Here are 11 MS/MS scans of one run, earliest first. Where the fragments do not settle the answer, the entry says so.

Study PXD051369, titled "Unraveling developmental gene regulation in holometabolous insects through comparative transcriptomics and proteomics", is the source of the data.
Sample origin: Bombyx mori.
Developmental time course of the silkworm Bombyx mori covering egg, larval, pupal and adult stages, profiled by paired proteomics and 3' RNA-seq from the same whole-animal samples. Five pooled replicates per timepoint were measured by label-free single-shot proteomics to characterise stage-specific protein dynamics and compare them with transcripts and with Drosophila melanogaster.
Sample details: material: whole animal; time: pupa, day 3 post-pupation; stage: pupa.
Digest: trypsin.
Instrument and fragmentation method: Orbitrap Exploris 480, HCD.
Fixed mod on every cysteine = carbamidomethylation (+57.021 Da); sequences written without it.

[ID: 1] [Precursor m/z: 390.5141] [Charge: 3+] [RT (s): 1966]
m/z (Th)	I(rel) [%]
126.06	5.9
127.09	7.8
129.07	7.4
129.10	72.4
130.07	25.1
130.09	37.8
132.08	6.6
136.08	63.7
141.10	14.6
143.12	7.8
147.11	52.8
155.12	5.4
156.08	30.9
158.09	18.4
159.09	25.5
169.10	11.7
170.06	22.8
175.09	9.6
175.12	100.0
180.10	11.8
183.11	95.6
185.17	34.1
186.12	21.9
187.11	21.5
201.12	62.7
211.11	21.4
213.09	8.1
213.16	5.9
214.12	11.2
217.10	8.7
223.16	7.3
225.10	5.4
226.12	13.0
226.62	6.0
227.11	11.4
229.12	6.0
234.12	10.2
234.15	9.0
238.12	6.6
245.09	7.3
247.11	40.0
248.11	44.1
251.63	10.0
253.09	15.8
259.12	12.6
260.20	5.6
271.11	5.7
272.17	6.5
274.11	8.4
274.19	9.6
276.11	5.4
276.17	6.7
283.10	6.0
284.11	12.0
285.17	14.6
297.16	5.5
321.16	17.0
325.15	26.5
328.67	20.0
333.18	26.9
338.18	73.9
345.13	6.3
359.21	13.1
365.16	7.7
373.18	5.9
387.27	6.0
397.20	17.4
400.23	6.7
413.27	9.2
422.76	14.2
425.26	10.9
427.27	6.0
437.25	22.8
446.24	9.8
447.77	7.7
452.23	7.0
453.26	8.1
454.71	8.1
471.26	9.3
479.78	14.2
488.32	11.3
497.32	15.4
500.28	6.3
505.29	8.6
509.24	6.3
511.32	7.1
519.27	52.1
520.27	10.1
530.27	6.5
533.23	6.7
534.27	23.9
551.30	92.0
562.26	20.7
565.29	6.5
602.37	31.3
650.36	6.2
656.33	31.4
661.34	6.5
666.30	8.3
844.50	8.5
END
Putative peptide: NFDHHWGTR
Assignment confidence: confident
Calculated monoisotopic mass: 1168.5162 Da
Cleavages seen: 7 of 8
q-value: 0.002
Measured neutral mass: 1168.520 Da
Peak annotations: 158.09 -> y(1)-NH3; 159.09 -> imm. W; 175.12 -> y(1); 234.12 -> a(2); 245.09 -> b(2)-NH3; 251.63 -> y(4)-NH3++; 276.17 -> y(2); 328.67 -> y(5)++; 333.18 -> y(3); 397.20 -> y(6)++; 454.71 -> y(7)++; 519.27 -> y(4); 656.33 -> y(5)

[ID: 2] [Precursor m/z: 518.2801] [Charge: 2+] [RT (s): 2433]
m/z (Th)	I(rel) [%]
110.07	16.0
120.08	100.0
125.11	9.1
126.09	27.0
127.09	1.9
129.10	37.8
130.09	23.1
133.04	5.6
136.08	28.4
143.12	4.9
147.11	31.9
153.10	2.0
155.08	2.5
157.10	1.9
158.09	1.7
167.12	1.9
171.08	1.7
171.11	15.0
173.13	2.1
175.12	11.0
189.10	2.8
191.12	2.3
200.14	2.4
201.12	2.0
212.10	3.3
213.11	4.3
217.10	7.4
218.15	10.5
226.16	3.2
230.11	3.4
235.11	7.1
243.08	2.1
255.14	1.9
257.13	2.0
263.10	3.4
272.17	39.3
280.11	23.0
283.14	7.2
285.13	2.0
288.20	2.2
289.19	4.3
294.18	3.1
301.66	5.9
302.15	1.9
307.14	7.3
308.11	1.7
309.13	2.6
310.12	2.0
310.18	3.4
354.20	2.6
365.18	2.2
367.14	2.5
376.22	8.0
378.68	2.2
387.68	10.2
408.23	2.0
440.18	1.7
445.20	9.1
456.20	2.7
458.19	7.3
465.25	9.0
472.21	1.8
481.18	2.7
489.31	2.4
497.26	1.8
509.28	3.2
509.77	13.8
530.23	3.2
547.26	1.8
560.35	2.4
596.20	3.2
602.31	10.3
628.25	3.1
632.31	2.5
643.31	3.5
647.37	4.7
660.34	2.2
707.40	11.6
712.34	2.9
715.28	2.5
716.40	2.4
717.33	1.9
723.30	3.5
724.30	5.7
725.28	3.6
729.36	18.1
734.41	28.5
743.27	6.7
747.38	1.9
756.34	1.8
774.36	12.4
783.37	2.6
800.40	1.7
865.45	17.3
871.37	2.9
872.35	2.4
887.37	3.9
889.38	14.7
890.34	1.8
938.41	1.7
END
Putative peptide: GIMSVATAASK
Assignment confidence: tentative
Could also be: GIMSVATASAK (doubtful)
Measured neutral mass: 1034.546 Da
Peak annotations for the leading candidate: 129.10 -> y(1)-H2O; 130.09 -> y(1)-NH3; 143.12 -> a(2); 147.11 -> y(1); 153.10 -> b(2)-H2O; 171.11 -> b(2); 230.11 -> internal AAS; 302.15 -> b(3); 376.22 -> y(4); 509.28 -> precursor-H2O++; 509.77 -> precursor-NH3++; 647.37 -> y(7); 660.34 -> b(7); 716.40 -> y(8)-H2O; 734.41 -> y(8); 865.45 -> y(9)

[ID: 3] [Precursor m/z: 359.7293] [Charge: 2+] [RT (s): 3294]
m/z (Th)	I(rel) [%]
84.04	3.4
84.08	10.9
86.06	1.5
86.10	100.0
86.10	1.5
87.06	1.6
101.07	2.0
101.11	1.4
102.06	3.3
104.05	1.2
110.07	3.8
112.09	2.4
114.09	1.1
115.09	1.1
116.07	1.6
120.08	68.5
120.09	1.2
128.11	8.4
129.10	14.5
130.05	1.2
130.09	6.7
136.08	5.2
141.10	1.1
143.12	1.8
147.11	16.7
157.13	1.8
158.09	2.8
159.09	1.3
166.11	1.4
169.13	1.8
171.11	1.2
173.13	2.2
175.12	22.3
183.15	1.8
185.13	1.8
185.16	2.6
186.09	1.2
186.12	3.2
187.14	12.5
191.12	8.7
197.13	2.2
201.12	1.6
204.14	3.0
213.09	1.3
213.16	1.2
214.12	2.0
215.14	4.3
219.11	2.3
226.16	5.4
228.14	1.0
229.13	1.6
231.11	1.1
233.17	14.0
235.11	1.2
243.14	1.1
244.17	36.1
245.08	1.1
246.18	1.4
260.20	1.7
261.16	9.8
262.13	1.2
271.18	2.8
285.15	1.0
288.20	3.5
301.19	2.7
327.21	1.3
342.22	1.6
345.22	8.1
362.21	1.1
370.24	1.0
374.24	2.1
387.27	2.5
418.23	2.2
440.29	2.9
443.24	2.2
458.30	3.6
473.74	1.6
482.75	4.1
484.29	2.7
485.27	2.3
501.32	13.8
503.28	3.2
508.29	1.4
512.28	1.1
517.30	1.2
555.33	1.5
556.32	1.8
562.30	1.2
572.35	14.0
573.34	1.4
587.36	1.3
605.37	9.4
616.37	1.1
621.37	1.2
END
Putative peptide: unknown
Measured neutral mass: 717.444 Da

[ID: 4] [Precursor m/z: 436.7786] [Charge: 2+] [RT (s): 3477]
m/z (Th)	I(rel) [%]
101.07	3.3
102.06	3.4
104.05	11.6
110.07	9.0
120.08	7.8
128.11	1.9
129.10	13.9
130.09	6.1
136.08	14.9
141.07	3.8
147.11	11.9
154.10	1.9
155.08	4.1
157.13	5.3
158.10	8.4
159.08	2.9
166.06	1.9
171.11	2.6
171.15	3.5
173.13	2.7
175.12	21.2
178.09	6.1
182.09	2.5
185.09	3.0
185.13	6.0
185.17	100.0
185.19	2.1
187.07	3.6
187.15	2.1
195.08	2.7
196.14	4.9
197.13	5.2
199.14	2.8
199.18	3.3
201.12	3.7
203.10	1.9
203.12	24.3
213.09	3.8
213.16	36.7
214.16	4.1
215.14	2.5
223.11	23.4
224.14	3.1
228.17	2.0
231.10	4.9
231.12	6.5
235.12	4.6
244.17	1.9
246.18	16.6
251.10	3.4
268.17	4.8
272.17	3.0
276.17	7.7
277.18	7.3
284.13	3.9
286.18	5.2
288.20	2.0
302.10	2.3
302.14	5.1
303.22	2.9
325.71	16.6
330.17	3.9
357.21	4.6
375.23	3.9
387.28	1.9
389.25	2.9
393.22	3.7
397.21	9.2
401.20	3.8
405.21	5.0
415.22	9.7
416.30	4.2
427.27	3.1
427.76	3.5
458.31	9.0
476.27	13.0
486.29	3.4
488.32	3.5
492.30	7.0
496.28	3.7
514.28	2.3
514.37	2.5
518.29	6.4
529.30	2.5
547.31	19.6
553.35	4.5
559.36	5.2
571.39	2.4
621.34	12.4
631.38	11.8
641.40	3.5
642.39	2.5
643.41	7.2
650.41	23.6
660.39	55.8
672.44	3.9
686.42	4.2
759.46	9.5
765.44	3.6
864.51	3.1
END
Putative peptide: LVLATEVK
Assignment confidence: confident
Calculated monoisotopic mass: 871.5379 Da
Cleavages seen: 6 of 7
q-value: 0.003
Measured neutral mass: 871.543 Da
Peak annotations: 102.06 -> imm. E; 129.10 -> y(1)-H2O; 130.09 -> y(1)-NH3; 147.11 -> y(1); 185.17 -> a(2); 213.16 -> b(2); 228.17 -> y(2)-H2O; 246.18 -> y(2); 268.17 -> internal LAT-H2O; 284.13 -> internal ATE-H2O; 286.18 -> internal LAT; 302.14 -> internal ATE; 330.17 -> internal TEV; 357.21 -> y(3)-H2O; 401.20 -> internal ATEV; 415.22 -> internal LATE; 476.27 -> y(4); 529.30 -> y(5)-H2O; 547.31 -> y(5); 642.39 -> y(6)-H2O; 660.39 -> y(6); 759.46 -> y(7)

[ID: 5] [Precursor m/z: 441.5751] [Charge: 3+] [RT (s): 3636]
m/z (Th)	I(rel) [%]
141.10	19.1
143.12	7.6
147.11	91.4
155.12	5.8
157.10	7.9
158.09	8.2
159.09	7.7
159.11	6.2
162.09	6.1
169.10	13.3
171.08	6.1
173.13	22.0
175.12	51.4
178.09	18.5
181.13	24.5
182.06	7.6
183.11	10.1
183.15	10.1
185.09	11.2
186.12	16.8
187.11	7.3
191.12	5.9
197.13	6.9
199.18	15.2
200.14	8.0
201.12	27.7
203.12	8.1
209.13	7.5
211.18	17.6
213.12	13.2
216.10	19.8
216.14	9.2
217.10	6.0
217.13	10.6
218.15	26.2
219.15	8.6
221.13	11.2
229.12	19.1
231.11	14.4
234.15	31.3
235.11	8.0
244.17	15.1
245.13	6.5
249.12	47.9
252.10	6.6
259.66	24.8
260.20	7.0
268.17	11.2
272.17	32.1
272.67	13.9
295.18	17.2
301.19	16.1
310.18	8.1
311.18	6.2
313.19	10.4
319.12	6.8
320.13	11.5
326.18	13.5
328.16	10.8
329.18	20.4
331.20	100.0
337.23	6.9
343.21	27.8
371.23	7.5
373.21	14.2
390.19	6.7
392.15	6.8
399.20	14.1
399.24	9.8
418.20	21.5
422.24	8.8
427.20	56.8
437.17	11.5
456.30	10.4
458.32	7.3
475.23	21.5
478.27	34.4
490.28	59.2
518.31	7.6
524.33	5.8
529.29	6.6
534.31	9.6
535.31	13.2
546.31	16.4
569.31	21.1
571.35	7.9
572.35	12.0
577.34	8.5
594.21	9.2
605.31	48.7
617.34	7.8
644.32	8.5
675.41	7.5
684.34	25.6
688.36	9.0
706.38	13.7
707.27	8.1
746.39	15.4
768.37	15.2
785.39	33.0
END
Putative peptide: unknown
Measured neutral mass: 1321.703 Da

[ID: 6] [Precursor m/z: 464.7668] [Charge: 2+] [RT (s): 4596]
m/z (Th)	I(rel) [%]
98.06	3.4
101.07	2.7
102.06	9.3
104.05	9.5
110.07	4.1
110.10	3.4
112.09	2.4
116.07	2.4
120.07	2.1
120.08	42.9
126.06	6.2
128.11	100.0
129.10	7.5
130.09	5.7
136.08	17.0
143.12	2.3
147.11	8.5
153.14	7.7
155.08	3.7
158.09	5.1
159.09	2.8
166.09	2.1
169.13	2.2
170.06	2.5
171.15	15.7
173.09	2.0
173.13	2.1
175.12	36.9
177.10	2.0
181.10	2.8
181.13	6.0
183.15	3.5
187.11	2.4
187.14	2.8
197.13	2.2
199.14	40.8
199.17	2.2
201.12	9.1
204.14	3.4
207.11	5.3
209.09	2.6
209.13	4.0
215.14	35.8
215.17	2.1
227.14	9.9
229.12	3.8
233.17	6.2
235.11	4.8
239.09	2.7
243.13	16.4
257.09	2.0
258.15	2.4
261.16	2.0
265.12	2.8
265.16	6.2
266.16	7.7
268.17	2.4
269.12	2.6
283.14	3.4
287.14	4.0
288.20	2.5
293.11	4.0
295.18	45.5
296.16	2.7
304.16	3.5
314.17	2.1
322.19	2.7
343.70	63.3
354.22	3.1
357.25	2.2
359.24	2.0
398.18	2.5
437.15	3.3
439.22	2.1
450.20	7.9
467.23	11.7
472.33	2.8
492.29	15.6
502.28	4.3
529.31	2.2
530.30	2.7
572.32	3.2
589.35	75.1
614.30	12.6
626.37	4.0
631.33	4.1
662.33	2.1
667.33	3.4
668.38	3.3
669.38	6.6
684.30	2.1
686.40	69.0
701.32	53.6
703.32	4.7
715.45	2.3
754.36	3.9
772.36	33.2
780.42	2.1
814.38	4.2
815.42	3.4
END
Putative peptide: IEPPGLFR
Assignment confidence: fairly confident
Calculated monoisotopic mass: 927.5178 Da
Cleavages seen: 5 of 7
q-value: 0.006
Measured neutral mass: 927.519 Da
Peak annotations: 102.06 -> imm. E; 112.09 -> imm. R-NH3; 120.08 -> imm. F; 155.08 -> internal PG; 158.09 -> y(1)-NH3; 175.12 -> y(1); 215.14 -> a(2); 233.17 -> internal LF-CO; 243.13 -> b(2); 261.16 -> internal LF; 268.17 -> internal PGL; 295.18 -> y(5)++; 322.19 -> y(2); 343.70 -> y(6)++; 492.29 -> y(4); 572.32 -> y(5)-NH3; 589.35 -> y(5); 669.38 -> y(6)-NH3; 686.40 -> y(6)

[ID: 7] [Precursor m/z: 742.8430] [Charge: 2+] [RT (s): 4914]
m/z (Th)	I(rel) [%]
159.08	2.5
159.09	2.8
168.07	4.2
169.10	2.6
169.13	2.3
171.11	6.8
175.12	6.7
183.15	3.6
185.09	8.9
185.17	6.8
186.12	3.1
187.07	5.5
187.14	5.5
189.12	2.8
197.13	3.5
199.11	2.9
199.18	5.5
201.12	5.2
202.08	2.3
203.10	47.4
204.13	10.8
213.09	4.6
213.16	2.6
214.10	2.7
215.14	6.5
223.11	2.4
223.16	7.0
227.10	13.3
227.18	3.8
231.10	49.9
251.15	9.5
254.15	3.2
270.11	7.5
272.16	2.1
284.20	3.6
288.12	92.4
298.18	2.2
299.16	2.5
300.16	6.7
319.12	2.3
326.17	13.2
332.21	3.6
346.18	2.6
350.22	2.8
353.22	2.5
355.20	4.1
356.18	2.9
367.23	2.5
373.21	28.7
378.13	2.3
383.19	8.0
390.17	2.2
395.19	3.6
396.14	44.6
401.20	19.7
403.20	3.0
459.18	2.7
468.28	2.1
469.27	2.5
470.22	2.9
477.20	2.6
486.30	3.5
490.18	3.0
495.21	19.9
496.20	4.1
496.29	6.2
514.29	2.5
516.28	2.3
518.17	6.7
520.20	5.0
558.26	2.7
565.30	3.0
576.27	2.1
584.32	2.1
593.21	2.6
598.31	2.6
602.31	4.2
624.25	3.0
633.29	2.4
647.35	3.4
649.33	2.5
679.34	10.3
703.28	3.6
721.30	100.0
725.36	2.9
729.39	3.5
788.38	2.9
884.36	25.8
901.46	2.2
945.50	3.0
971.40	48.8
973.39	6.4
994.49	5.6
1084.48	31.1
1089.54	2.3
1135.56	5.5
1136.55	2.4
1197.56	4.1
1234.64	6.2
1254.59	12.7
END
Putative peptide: no peptide assigned
Measured neutral mass: 1483.671 Da

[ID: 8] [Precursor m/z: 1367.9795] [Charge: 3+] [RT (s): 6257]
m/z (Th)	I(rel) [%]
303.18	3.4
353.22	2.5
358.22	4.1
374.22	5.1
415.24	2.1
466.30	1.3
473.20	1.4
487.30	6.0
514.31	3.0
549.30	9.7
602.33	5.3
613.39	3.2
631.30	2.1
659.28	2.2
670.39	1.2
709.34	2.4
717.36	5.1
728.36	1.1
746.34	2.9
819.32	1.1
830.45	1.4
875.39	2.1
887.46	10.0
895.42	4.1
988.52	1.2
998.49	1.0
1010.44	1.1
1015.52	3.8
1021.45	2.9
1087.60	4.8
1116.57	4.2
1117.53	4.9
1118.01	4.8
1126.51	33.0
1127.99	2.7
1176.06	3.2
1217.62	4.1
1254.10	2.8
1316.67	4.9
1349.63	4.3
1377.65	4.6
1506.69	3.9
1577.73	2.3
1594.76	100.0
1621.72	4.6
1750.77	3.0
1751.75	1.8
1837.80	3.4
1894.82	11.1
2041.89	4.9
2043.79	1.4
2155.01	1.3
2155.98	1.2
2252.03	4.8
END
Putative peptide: none found
Measured neutral mass: 4100.917 Da

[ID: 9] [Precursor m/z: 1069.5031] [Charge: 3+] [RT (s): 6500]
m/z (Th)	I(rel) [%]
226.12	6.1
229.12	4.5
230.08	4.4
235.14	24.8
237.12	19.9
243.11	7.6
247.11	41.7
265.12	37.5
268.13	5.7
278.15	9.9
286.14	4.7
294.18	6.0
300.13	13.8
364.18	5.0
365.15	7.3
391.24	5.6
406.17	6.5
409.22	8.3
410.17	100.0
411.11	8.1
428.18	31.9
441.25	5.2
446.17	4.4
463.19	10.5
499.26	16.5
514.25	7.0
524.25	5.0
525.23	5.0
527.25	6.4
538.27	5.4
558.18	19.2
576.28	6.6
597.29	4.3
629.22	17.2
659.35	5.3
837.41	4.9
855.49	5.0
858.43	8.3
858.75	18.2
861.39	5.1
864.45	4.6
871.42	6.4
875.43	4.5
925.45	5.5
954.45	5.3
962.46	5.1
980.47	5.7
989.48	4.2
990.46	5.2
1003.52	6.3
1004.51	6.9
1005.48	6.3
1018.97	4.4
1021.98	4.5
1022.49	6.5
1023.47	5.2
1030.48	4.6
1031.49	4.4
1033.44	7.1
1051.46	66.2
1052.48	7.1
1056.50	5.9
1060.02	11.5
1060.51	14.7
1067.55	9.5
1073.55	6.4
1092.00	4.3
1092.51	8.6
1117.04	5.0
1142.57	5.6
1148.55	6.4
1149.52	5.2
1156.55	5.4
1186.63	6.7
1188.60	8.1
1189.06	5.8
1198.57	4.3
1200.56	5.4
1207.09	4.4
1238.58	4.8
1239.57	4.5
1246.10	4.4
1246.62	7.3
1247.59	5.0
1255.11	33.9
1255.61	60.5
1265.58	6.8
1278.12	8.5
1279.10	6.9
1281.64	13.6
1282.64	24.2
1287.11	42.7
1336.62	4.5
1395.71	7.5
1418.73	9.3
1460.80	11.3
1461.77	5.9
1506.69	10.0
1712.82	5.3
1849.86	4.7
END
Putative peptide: not identified
Measured neutral mass: 3205.487 Da

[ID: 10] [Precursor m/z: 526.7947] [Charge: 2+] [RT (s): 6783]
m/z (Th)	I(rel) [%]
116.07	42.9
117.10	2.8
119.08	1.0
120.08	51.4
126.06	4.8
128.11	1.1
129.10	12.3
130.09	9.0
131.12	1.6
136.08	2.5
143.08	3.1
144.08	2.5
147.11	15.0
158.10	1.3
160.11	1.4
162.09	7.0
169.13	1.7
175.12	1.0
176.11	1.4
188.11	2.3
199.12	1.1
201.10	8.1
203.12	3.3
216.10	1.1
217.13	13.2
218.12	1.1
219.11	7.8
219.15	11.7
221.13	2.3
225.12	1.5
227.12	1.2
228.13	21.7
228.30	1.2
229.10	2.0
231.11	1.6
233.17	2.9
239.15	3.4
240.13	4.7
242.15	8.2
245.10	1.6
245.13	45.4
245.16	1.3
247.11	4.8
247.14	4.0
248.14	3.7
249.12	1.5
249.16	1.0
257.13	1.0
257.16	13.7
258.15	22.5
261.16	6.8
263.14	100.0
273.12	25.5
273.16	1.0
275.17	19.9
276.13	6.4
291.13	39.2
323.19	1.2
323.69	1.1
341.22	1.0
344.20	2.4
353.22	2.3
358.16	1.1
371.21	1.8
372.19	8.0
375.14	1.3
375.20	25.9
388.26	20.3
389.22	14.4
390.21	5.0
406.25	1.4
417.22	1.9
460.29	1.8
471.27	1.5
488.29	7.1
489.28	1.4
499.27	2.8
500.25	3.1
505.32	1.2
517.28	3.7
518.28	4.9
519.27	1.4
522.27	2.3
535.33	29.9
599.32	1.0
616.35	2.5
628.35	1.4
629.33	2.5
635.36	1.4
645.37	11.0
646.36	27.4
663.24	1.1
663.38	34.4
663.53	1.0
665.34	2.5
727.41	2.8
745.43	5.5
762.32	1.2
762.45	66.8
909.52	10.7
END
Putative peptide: unassigned
Measured neutral mass: 1051.575 Da

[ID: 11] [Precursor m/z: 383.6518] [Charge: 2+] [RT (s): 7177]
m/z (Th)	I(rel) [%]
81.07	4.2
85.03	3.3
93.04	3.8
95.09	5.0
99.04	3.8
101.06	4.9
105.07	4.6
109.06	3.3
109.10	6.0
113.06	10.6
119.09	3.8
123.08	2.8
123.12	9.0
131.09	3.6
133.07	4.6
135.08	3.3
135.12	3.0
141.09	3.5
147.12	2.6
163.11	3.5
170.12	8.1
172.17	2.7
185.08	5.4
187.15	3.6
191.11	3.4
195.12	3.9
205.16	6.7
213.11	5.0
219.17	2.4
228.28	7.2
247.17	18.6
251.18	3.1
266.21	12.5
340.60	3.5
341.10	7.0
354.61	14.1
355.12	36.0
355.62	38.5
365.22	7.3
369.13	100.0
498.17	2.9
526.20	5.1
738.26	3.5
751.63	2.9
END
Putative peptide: none found
Measured neutral mass: 765.289 Da